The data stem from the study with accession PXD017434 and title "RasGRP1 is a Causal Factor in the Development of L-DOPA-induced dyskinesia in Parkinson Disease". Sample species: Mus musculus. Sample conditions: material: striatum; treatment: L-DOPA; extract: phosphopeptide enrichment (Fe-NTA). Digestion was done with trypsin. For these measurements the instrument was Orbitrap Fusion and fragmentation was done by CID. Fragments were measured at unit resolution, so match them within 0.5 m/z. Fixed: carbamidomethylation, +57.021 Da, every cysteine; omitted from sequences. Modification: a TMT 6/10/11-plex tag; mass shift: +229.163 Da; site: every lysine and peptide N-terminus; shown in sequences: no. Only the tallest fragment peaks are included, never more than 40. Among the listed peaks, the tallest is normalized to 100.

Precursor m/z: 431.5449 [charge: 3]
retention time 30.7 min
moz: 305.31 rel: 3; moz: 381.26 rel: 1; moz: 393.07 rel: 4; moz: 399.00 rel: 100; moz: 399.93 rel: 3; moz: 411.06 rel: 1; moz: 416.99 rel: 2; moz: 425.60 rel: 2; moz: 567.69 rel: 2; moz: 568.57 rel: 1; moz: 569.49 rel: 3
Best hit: SAS(ph)EPSLHR (low, 45%); alternatively S(ph)ASEPSLHR (very low, 30%); alternatively SASEPS(ph)LHR (very low, 15%)
Too few site-determining ions to place the modification firmly.
Observed mass: 1291.613 Da
Fragment ions, taking the likeliest candidate: 399.00 precursor-H3PO4^3; 305.31 y5^2